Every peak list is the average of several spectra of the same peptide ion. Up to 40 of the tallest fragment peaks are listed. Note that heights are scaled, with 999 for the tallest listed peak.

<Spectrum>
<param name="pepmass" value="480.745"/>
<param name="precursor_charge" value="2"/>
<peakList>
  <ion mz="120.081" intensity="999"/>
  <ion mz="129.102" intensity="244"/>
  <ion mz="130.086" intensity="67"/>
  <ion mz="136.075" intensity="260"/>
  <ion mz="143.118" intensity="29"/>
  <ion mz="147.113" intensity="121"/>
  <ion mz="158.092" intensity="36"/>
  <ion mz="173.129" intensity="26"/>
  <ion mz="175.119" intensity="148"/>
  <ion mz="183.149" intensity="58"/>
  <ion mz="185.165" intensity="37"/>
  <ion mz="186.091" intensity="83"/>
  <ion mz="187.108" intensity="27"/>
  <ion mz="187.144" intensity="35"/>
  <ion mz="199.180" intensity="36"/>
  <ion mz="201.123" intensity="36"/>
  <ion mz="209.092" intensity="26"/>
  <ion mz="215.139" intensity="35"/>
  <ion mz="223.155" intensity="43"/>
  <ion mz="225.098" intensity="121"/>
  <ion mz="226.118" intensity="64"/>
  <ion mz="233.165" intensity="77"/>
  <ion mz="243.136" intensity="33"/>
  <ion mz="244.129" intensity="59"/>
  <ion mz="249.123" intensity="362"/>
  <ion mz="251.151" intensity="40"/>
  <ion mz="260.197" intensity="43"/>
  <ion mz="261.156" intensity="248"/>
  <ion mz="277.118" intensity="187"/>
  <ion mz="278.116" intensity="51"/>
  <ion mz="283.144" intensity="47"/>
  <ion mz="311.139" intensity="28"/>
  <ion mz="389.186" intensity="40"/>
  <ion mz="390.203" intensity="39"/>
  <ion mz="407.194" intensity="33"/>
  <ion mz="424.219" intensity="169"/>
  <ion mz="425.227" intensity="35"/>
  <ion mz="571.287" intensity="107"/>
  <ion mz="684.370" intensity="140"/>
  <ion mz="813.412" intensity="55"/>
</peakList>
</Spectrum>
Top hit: FELFYNK
Estimated confidence: 0.99
Elemental formula: C48H65N9O12
Calculated monoisotopic mass: 959.4753 Da
Share of listed intensity explained: 77%
Fragment ions: 120.081 is F immonium | 129.102 is y1-H2O | 130.086 is y1-NH3 | 136.075 is Y immonium | 147.113 is y1 | 215.139 is internal EL-CO | 243.136 is internal EL | 244.129 is y2-NH3 | 249.123 is a2 | 261.156 is y2 | 277.118 is b2 | 278.116 is internal YN | 283.144 is internal FY-CO | 311.139 is internal FY | 390.203 is b3 | 407.194 is y3-NH3 | 424.219 is y3 | 425.227 is y3 iso1 | 571.287 is y4 | 684.370 is y5 | 813.412 is y6

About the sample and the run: The sample originates from Escherichia coli. The spectra were recorded with HCD fragmentation.